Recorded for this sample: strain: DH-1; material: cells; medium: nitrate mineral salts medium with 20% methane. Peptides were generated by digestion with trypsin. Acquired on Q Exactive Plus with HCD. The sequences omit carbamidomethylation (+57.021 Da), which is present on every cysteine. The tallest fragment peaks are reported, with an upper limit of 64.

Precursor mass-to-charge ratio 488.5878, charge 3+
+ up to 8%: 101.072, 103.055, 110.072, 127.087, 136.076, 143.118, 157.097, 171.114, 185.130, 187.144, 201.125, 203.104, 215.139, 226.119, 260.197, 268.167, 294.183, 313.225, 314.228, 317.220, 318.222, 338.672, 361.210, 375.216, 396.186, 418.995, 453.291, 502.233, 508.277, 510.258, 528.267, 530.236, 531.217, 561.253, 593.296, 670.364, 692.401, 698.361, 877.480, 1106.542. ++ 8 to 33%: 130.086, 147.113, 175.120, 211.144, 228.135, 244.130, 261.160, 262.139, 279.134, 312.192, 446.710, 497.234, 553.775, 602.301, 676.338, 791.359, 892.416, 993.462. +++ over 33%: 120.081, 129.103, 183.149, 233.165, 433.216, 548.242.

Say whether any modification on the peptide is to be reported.
Yes, the peptide carries deamidation on N9.

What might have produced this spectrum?
LFPLTTDKN[Deamidated]GSNR
Probability correct: 99%
Other contenders: -

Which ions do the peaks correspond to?
F immonium	120.08
a(2)	233.17
int PL-CO	183.15
y(4)	433.22
y(5)	548.24
y(9) 2+	497.23
int PL	211.14
y(6)	676.34
y(9)	993.46
y(11) 2+	602.30
y(8)	892.42
y(10) 2+	553.78
y(7)	791.36
y(1)	175.12
b(2)	261.16
y(8) 2+	446.71
int DK	244.13
int PLT	312.19
y(5)-NH3	531.22
int LT	215.14
y(11)-H2O 2+	593.30
y(7) 2+	396.19
y(6) 2+	338.67
int LT-CO	187.14
int PLTTD	528.27
y(10)	1106.54
y(5)-H2O	530.24
int TT	203.10
b(4)-H2O	453.29
int PLT-H2O	294.18

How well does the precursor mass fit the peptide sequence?
Error in ppm: 0.0 (calculated m/z 488.5878).

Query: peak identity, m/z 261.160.
You are looking at b(2) at m/z 261.160, which corresponds to the first 2 residues (LF), charge 1+.

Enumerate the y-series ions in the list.
y1, y4, y5, y6, y7, y8, y9, y10 and y11.